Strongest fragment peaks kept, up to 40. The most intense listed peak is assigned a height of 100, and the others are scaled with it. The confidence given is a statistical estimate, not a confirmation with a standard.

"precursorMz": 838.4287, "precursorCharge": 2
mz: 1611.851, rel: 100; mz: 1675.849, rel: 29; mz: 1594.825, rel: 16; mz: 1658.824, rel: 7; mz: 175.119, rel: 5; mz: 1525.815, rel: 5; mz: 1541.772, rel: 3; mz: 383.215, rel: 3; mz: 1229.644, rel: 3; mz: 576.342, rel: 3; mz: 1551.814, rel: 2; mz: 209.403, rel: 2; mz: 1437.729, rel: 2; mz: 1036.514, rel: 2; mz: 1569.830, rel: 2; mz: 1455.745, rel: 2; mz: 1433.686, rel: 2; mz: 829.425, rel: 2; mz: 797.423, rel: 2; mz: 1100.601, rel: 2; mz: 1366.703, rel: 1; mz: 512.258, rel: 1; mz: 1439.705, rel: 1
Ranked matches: {"[+304.2071]-RDQALM[+15.9949]EEHAR": "highly likely, 90%"}
Chemical formula: C62[13C]7H115N21[15N]2O23S
Theoretical neutral mass: 1674.8432 Da
Share of listed intensity explained: 25%
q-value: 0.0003
Precursor neutral mass: 1674.843 Da
Peak identities: y1 (175.119) | y3 (383.215) | y4 (512.258) | b2 (576.342) | y9-CH4SO (1036.514) | b7-CH4SO (1100.601) | b8-CH4SO (1229.644) | b9-CH4SO (1366.703) | prec-H2O(2+) (829.425) | prec (1675.849)

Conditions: The sample was obtained from Python bivittatus. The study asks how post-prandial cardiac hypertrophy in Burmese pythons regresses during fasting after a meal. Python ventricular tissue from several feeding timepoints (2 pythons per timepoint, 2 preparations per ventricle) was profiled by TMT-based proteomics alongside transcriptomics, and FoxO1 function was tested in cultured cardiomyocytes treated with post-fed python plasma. Sample details: material: heart ventricle tissue; mixed: pooled feeding timepoints (TMT multiplex). The sample was digested using trypsin. Mass spectrometer: Q Exactive HF-X. Charge deconvolution was applied to those fragments whose charge was readable.